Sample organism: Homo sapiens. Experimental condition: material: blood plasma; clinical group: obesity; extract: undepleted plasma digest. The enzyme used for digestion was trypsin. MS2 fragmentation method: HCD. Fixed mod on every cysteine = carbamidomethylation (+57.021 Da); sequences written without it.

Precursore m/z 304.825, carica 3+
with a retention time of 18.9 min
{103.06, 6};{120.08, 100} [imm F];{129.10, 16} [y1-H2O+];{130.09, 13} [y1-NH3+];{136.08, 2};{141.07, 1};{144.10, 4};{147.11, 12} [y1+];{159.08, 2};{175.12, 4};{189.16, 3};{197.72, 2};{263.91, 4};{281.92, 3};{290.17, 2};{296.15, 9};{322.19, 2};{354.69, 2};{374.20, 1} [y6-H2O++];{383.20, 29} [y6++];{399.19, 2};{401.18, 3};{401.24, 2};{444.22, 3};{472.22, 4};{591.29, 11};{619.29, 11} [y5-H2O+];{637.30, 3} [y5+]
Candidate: FKHTHDK
How sure: 0.70
Neutral mass: 911.453 Da